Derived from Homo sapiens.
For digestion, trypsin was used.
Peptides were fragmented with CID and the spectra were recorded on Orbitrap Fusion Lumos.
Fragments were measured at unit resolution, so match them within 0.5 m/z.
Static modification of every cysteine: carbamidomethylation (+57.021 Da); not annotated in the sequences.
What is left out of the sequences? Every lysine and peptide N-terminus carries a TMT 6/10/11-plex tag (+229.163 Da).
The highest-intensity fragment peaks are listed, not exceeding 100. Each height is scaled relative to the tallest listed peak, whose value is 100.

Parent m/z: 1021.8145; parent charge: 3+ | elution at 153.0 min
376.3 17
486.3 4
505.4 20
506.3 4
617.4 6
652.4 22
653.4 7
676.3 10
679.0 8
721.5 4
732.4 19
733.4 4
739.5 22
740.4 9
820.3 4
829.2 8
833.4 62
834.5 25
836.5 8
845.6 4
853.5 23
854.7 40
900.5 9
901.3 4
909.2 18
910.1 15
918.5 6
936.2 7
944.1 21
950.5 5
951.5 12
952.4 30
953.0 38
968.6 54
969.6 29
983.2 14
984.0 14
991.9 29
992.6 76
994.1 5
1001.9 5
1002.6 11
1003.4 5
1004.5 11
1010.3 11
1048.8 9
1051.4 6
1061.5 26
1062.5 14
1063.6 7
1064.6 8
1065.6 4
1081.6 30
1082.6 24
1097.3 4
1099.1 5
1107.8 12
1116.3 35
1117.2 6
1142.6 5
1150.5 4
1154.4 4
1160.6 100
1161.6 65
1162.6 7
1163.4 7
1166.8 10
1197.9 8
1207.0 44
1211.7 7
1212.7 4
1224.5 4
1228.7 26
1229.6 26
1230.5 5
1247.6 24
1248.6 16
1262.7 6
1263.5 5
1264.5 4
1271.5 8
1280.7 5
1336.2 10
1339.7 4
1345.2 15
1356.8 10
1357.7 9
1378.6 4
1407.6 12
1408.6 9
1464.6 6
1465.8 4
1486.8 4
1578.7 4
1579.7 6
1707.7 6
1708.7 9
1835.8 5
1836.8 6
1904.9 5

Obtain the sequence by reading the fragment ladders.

A precursor at m/z 1021.8145 with charge 3+ means a neutral mass of 3062.422 Da.

y ladder as read from the C-terminus, with water plus a proton (19.018) as the base:
y1 376.3: +357.3 = K(+229.16)
y2 505.4: +129.1 = E
y3 652.4: +147.0 = F
y4 739.5: +87.1 = S
y5 853.5: +114.0 = N
y6 968.6: +115.1 = D
y7 1081.6: +113.0 = L/I
y8 1228.7: +147.1 = F
y9 1356.8: +128.1 = Q
Between the last y ion and the whole peptide (MH+): 1706.6 = a gap, not read here

b ions in order from the N-terminus, measured from a proton (1.007):
b2 486.3: +485.3 = tentatively Q + Q, after taking off the terminal +229.16
b3 617.4: +131.1 = M
b4 732.4: +115.0 = D
b5 833.4: +101.0 = T
b7 1061.5: +228.1 = possibly D + L/I, or E + V, or M + P, or N + N
b8 1160.6: +99.1 = V
b9 1247.6: +87.0 = S
b10 1407.6: +160.0 = C(+57.02)
b11 1464.6: +57.0 = G
b12 1578.7: +114.1 = N
b13 1707.7: +129.0 = E
b14 1835.8: +128.1 = Q

Partial sequence: [485.3]MDT[228.1]VSCGNEQFLDNSFEK. L = Leu or Ile.

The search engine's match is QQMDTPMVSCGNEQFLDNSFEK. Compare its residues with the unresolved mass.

Gap 485.3 -> [+229.1629]-QQ (485.280)
Gap 228.1 -> PM (228.093)
Calculated mass 3062.419 Da; observed 3062.422 Da.

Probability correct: 0.99
Fragment assignments:
y1	376.3
y2	505.4
y3	652.4
y4	739.5
y5	853.5
y6	968.6
y7	1081.6
y8	1228.7
y9	1356.8
y9 2+	679.0
y12 2+	829.2
y13 2+	909.2
y14 2+	952.4
y17 2+	1116.3
y18 2+	1166.8
b2	486.3
b3	617.4
b4	732.4
b5	833.4
b7	1061.5
b8	1160.6
b9	1247.6
b10	1407.6
b11	1464.6
b12	1578.7
b13	1707.7
b13 2+	854.7
b14	1835.8
b14 2+	918.5
b15 2+	991.9
b16 2+	1048.8
b19 2+	1207.0
y4-H2O	721.5
y5-NH3	836.5
y6-H2O	950.5
y6-NH3	951.5
y7-NH3	1064.6
y8-NH3	1211.7
y9-NH3	1339.7
b8-H2O	1142.6
b13-H2O 2+	845.6
b15-H2O 2+	983.2
y2 iso1	506.3
y3 iso1	653.4
b4 iso1	733.4
y4 iso1	740.4
b5 iso1	834.5
y6 iso1	969.6
b7 iso1	1062.5
y7-NH3 iso1	1065.6
y7 iso1	1082.6
b8 iso1	1161.6
y8-NH3 iso1	1212.7
b9 iso1	1248.6
y9 iso1	1357.7
b10 iso1	1408.6
b11 iso1	1465.8
b14 iso1	1836.8